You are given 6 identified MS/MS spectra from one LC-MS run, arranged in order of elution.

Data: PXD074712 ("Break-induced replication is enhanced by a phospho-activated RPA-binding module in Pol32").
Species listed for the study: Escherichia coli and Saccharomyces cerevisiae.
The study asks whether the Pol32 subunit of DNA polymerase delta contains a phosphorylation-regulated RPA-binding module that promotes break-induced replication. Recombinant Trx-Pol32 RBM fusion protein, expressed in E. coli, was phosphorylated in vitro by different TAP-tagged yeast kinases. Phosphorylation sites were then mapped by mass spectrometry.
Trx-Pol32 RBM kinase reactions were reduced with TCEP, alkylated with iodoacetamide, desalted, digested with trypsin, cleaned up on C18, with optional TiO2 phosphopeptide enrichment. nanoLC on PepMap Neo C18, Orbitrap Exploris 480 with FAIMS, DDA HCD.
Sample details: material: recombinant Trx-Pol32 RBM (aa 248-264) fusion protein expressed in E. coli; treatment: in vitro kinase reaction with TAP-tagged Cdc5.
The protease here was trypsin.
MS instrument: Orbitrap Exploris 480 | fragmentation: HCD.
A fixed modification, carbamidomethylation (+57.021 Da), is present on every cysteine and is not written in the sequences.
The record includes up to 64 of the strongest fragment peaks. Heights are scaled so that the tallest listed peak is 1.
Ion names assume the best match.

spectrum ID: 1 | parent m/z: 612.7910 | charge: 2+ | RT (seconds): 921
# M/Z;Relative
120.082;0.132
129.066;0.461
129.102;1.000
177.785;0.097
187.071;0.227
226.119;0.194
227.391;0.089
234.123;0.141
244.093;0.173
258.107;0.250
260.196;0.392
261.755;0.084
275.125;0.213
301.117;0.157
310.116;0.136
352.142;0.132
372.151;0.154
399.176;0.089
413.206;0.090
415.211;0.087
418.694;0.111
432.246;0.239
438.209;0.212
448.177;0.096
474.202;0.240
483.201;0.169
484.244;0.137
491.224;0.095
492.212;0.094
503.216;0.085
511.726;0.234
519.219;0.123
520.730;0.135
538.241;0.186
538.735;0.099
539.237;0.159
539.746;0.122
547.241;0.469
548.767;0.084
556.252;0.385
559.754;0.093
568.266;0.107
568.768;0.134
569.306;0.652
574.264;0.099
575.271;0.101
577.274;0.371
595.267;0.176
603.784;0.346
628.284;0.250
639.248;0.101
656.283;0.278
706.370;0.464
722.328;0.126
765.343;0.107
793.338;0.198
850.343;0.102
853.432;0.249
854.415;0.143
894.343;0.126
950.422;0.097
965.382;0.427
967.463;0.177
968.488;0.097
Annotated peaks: y(2)+ at 260.196, y(4)+ at 432.246, y(5)+ at 569.306, y(6)+ at 706.370, y(7)+ at 853.432, y(8)+ at 967.463, y(8)++ at 484.244, y(9)++ at 548.767, y(10)++ at 577.274, b(2)+ at 129.066, b(3)+ at 258.107, b(4)+ at 372.151, b(5)+ at 519.219, b(6)+ at 656.283, b(7)+ at 793.338, b(8)+ at 850.343, b(9)+ at 965.382, b(9)++ at 483.201, b(10)++ at 547.241, y(4)-NH3+ at 415.211, y(9)-H2O++ at 539.746, y(10)-H2O++ at 568.266, y(10)-NH3++ at 568.768, b(6)-NH3+ at 639.248, b(10)-H2O++ at 538.241, b(10)-NH3++ at 538.735, a(5)+ at 491.224, a(6)+ at 628.284, a(7)+ at 765.343, precursor-H2O++ at 603.784, internal-GE at 187.071, internal-EN at 244.093, internal-HH at 275.125, internal-HGD at 310.116, internal-NFH at 399.176, internal-HGDK at 438.209, Imm-F at 120.082
ID: AGENFHHGDKL
Probability: 0.99
Close rivals: -

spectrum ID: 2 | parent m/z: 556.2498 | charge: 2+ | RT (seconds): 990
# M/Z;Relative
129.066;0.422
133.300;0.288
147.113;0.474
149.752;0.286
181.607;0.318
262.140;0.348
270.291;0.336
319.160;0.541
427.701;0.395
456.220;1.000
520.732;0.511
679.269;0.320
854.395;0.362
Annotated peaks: y(1)+ at 147.113, y(2)+ at 262.140, y(3)+ at 319.160, y(4)+ at 456.220, y(7)+ at 854.395, y(7)++ at 427.701, y(9)++ at 520.732, b(2)+ at 129.066
ID: AGENFHHGDK
Probability: 0.99
Close rivals: -

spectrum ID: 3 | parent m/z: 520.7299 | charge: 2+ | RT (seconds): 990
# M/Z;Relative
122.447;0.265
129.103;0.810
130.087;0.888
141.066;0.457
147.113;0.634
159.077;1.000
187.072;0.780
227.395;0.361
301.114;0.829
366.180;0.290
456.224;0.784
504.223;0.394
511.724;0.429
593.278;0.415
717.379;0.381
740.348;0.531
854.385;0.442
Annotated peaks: y(1)+ at 147.113, y(4)+ at 456.224, y(5)+ at 593.278, y(6)+ at 740.348, y(7)+ at 854.385, b(2)+ at 187.072, b(3)+ at 301.114, y(1)-H2O+ at 129.103, y(1)-NH3+ at 130.087, a(2)+ at 159.077, precursor-H2O++ at 511.724
ID: GENFHHGDK
Probability: 0.99
Close rivals: -

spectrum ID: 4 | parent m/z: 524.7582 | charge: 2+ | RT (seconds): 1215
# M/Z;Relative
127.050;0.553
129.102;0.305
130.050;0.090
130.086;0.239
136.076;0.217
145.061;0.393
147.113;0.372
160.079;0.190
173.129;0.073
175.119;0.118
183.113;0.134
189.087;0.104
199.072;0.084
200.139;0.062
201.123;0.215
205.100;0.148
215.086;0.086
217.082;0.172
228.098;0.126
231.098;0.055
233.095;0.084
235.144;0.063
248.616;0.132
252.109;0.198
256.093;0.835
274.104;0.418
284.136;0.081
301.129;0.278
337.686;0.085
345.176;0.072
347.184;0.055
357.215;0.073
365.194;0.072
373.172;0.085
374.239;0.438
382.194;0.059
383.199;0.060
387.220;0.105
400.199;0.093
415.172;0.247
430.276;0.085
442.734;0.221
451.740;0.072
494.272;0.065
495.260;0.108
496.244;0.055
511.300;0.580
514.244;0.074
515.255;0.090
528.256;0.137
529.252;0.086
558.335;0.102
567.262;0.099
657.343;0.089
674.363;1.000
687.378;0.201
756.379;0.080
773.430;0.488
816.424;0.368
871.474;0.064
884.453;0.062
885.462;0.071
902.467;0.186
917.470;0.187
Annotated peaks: y(1)+ at 175.119, y(4)+ at 430.276, y(5)+ at 558.335, y(6)+ at 687.378, y(7)+ at 816.424, y(8)+ at 917.470, b(2)+ at 233.095, y(7)-NH3++ at 400.199, b(2)-H2O+ at 215.086, a(2)+ at 205.100
ID: MTEEQALAR
Probability: 0.90
Close rivals: -

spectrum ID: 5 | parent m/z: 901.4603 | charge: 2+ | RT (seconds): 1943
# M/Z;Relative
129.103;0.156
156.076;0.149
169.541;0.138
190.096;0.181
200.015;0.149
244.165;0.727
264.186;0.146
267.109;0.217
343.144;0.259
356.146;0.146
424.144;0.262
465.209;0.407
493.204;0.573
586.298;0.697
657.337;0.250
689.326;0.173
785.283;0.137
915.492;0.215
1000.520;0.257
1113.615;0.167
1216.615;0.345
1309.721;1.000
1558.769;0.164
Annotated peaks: y(2)+ at 244.165, y(5)+ at 586.298, y(6)+ at 657.337, y(9)+ at 1000.520, y(10)+ at 1113.615, y(12)+ at 1309.721, b(3)+ at 356.146, b(4)+ at 493.204, b(6)+ at 689.326, b(8)+ at 915.492, b(11)+ at 1216.615, b(14)+ at 1558.769, y(1)-H2O+ at 129.103, a(4)+ at 465.209, internal-EH at 267.109, internal-PMN at 343.144
ID: PEEHPVLLTEAPMNPK
Probability: 0.99
Close rivals: -

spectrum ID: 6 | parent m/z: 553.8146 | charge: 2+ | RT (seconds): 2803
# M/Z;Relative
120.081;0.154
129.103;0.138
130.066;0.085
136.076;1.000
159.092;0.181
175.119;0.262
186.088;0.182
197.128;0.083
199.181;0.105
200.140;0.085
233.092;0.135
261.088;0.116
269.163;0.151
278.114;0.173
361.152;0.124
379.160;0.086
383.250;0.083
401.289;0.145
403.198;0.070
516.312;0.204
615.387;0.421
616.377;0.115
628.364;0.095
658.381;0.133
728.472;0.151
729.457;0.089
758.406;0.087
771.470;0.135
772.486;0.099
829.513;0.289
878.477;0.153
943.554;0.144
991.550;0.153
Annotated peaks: y(1)+ at 175.119, y(3)+ at 401.289, y(4)+ at 516.312, y(5)+ at 615.387, y(6)+ at 728.472, y(7)+ at 829.513, y(8)+ at 943.554, b(2)+ at 278.114, b(3)+ at 379.160, b(2)-NH3+ at 261.088, b(3)-H2O+ at 361.152, Imm-Y at 136.076
ID: YNTLVDLLR
Probability: 0.99
Close rivals: -